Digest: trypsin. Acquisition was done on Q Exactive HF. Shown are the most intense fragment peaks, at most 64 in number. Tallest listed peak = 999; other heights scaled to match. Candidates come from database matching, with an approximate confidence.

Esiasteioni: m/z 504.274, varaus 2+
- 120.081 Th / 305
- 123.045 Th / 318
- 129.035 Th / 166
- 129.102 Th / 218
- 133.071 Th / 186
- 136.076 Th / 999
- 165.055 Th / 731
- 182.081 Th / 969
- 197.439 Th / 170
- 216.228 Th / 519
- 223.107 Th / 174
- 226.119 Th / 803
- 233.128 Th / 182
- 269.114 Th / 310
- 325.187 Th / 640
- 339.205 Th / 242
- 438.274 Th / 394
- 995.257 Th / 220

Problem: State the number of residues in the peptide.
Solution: It has 9 residues.

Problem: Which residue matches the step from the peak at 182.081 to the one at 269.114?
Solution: Gap: 87.033 | Match: serine (S) | Residue mass: 87.032

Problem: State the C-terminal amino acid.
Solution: Y, that is, tyrosine.

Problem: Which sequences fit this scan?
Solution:
1. LPQVISTSY (prob. 0.99)

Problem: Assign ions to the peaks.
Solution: imm(Y) at 136.08, y1 at 182.08, y2 at 269.11, int(PQV) at 325.19, b3 at 339.21, b4 at 438.27

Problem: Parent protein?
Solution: Tripeptidyl-peptidase sed2 (sed2, Q70J59, Aspergillus fumigatus), residues 348 to 356; number of other genes with the same peptide: 9.

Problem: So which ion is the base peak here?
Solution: m/z 136.076 corresponds to imm(Y), i.e. the immonium ion of tyrosine.

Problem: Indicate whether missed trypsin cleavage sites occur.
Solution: There are none.